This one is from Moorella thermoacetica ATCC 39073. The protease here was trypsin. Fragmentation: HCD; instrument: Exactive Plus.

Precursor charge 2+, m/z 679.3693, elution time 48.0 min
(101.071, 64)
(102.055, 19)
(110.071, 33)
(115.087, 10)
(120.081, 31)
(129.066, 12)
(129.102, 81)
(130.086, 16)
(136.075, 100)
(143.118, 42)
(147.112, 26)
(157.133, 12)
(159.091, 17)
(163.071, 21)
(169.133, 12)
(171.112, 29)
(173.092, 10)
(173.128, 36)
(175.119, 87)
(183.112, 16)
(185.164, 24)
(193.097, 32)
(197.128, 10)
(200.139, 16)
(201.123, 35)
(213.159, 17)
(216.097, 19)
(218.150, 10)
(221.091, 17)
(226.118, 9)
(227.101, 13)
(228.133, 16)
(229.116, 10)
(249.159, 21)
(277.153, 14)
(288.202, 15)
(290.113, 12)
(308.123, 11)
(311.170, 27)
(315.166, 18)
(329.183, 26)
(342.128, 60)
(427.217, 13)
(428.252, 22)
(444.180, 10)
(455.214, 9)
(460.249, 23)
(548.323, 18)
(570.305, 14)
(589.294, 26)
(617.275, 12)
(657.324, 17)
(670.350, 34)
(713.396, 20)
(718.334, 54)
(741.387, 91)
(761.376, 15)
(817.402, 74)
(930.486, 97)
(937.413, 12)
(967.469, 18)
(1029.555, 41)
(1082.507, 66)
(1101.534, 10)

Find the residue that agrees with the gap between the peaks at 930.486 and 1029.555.
Difference 99.069, in line with valine (V) (residue mass 99.068).

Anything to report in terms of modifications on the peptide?
No modifications to list.

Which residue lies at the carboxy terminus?
R (arginine).

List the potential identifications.
LSQVLVEEGLDR - 0.99

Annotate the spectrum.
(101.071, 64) [imm(Q)]
(102.055, 19) [imm(E)]
(110.071, 33) [unassigned]
(115.087, 10) [unassigned]
(120.081, 31) [unassigned]
(129.066, 12) [unassigned]
(129.102, 81) [unassigned]
(130.086, 16) [unassigned]
(136.075, 100) [unassigned]
(143.118, 42) [unassigned]
(147.112, 26) [unassigned]
(157.133, 12) [unassigned]
(159.091, 17) [unassigned]
(163.071, 21) [unassigned]
(169.133, 12) [unassigned]
(171.112, 29) [unassigned]
(173.092, 10) [unassigned]
(173.128, 36) [a_2]
(175.119, 87) [y_1]
(183.112, 16) [b_2-H2O]
(185.164, 24) [unassigned]
(193.097, 32) [unassigned]
(197.128, 10) [unassigned]
(200.139, 16) [unassigned]
(201.123, 35) [b_2]
(213.159, 17) [unassigned]
(216.097, 19) [unassigned]
(218.150, 10) [unassigned]
(221.091, 17) [unassigned]
(226.118, 9) [unassigned]
(227.101, 13) [unassigned]
(228.133, 16) [unassigned]
(229.116, 10) [unassigned]
(249.159, 21) [unassigned]
(277.153, 14) [unassigned]
(288.202, 15) [unassigned]
(290.113, 12) [unassigned]
(308.123, 11) [unassigned]
(311.170, 27) [b_3-H2O]
(315.166, 18) [internal SQV]
(329.183, 26) [b_3]
(342.128, 60) [unassigned]
(427.217, 13) [unassigned]
(428.252, 22) [b_4]
(444.180, 10) [unassigned]
(455.214, 9) [unassigned]
(460.249, 23) [y_4]
(548.323, 18) [unassigned]
(570.305, 14) [y_10-H2O(2+)]
(589.294, 26) [y_5]
(617.275, 12) [unassigned]
(657.324, 17) [unassigned]
(670.350, 34) [unassigned]
(713.396, 20) [unassigned]
(718.334, 54) [y_6]
(741.387, 91) [unassigned]
(761.376, 15) [unassigned]
(817.402, 74) [y_7]
(930.486, 97) [y_8]
(937.413, 12) [unassigned]
(967.469, 18) [unassigned]
(1029.555, 41) [y_9]
(1082.507, 66) [unassigned]
(1101.534, 10) [unassigned]

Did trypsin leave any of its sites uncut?
Zero missed sites.